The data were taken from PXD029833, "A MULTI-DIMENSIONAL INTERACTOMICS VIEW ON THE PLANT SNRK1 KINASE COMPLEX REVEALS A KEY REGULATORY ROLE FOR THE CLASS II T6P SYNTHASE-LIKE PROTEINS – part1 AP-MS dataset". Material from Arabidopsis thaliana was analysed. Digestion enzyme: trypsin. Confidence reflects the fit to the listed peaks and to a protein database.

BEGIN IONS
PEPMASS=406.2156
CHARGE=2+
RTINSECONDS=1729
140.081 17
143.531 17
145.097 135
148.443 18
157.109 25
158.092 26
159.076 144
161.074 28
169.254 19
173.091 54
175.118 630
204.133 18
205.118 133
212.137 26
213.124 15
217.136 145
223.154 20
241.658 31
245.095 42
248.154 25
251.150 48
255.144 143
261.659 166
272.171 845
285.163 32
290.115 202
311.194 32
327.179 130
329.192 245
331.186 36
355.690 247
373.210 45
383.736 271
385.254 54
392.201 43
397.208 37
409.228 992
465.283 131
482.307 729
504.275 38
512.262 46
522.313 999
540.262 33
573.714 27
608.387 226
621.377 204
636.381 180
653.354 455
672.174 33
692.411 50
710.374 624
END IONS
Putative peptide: TGMIHPR
Chance of being right: 99%
Other candidates: -
PTMs: none; Calculated monoisotopic mass: 810.4170 Da; Explained intensity: 66%
Fragment ions: y1 +R at 175.118; y2 +P at 272.171; y3 +H at 409.228; y4 +I at 522.313; y4 2+ at 261.659; y5 +M at 653.354; y5 2+ at 327.179; y6 +G at 710.374; y6 2+ at 355.690; b2 +TG at 159.076; b3 +M at 290.115; b5 +IH at 540.262; y1-H2O at 157.109; y1-NH3 at 158.092; y2-NH3 at 255.144; y3-NH3 at 392.201; a5 at 512.262; prec-H2O 2+ at 397.208; IH-CO internal at 223.154; IH internal at 251.150
Likely also present: TARPPLR (2+), giving b2 at 173.091; b3 at 329.192; y3 at 385.254; y4 at 482.307; b6 at 636.381